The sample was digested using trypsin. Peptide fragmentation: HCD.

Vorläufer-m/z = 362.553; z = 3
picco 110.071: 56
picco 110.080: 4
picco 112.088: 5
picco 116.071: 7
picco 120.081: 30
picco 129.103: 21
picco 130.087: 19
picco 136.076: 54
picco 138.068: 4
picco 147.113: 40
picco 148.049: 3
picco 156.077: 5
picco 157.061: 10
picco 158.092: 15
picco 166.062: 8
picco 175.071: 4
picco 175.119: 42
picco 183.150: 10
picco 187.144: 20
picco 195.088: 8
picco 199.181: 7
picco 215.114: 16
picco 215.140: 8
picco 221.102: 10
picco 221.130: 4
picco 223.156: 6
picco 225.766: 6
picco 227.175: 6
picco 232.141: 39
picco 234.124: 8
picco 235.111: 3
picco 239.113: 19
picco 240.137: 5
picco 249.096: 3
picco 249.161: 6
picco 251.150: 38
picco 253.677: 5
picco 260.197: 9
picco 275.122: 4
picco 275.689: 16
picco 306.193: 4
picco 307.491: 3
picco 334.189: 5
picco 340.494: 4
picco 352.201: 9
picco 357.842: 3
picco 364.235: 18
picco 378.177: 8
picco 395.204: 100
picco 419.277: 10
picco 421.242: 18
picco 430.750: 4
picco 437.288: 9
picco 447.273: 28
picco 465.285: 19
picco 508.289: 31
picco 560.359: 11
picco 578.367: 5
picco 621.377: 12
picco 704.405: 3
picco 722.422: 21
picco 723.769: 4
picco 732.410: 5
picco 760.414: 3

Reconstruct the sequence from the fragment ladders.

Taking the precursor at m/z 362.553 with its charge of 3+, we get a neutral mass of 1084.637 Da.

y ions: C-terminus first, starting mass water plus a proton (19.018):
y1 175.119: +156.101 = R
y2 232.141: +57.022 = G
y3 395.204: +163.063 = Y
y4 508.289: +113.085 = L/I
y5 621.377: +113.088 = L/I
y6 722.422: +101.045 = T
From: last y ion; to: whole peptide (MH+); difference: 363.22 = a gap that this step does not resolve

b ions: N-terminus first, starting mass one proton (1.007):
b2 227.175: +226.168 = a gap consistent with L/I + L/I
b3 364.235: +137.060 = H
b4 465.285: +101.050 = T
b5 578.367: +113.082 = L/I

Reading, N- to C-terminus: [226.168 Da]HTLLYGR (unresolved stretches are given as masses). L stands for leucine or isoleucine, which have the same mass.

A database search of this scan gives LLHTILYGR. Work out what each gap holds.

The gap of 226.168 is LL, calculated 226.168.
The whole peptide comes to 1084.639 Da, against 1084.637 measured.

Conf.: high
Explained peaks: 395.204: y3 | 110.071: imm H | 136.076: imm Y | 175.119: y1 | 232.141: y2 | 251.150: int. LH | 508.289: y4 | 447.273: b4-H2O | 722.422: y6 | 187.144: int. TI-CO | 465.285: b4 | 239.113: int. HT | 421.242: y7-H2O++ | 364.235: b3 | 215.114: y2-NH3 | 158.092: y1-NH3 | 621.377: y5 | 560.359: b5-H2O | 221.102: int. HT-H2O | 352.201: int. LHT | 437.288: a4 | 378.177: y3-NH3 | 215.140: int. TI | 199.181: a2 | 223.156: int. LH-CO | 227.175: b2 | 334.189: int. LHT-H2O | 578.367: b5 | 112.088: imm R-NH3 | 704.405: y6-H2O